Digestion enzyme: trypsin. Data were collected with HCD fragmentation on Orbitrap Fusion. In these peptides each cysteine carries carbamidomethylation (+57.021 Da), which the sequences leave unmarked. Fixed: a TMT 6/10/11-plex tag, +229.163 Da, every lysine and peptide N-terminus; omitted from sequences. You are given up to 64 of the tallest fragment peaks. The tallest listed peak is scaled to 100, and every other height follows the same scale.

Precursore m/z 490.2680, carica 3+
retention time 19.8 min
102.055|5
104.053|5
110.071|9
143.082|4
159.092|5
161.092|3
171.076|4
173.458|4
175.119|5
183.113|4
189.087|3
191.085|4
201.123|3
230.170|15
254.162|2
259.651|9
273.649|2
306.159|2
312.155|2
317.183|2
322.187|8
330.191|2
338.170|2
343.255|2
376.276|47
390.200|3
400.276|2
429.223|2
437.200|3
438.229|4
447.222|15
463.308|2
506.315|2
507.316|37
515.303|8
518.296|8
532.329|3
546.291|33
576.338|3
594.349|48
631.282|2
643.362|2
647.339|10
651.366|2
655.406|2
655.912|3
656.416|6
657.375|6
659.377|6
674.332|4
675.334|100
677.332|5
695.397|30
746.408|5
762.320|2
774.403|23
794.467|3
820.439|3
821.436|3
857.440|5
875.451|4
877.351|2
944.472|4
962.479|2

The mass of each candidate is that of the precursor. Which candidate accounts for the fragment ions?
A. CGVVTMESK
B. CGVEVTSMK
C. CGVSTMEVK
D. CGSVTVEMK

Option: B; peptide: CGVEVTSMK. Compare the matched b and y ions: 6 for A, 13 for B, 4 for C and 6 for D.

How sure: 99%
Fragment annotation: immonium E (102.055) | immonium M (104.053) | internal TS-CO (161.092) | internal TS-H2O (171.076) | internal VT-H2O (183.113) | internal TS (189.087) | internal VT (201.123) | whole tag (230.170) | y2(2+) (254.162) | y1 (376.276) | b1 (390.200) | b2 (447.222) | y2 (507.316) | a3 (518.296) | b3 (546.291) | y3-H2O (576.338) | y3 (594.349) | a4 (647.339) | b4 (675.334) | y4 (695.397) | a5 (746.408) | b5 (774.403) | y5 (794.467) | b6-H2O (857.440) | b6 (875.451) | b7-H2O (944.472) | b7 (962.479)